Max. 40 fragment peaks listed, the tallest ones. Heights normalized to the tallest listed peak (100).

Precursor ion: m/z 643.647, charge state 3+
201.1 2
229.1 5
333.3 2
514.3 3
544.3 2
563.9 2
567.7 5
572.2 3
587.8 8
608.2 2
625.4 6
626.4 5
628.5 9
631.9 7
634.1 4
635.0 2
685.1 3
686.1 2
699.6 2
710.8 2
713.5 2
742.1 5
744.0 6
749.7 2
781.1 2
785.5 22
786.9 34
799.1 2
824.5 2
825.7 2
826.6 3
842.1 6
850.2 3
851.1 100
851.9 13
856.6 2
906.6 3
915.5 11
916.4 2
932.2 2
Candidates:
* VEMSNLEDLIHTVDGEK, 99%
Modified residues: none; Monoisotopic mass: 1927.9197 Da; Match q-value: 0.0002; Precursor neutral mass: 1927.919 Da; Order taken from the database: M3-N5, E7-D14, G15-K17
Identified fragments: 628.5 y11^2, 685.1 y12^2, 851.1 y15^2, 915.5 y16^2, 229.1 b2, 799.1 b14^2, 201.1 a2, 785.5 y14^2 or y7

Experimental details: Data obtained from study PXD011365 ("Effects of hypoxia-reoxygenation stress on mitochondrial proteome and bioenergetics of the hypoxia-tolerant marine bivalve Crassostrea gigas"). Species: Magallana gigas. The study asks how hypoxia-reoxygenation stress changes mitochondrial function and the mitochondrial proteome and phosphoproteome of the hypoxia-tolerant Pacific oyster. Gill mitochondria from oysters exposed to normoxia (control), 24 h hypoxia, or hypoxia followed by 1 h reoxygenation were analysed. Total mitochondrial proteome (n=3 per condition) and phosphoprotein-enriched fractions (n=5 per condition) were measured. The sample: material: gill mitochondria; extract: phosphoprotein-enriched mitochondrial proteins. Proteolytic enzyme: trypsin. Fragment tolerance: 0.5 m/z.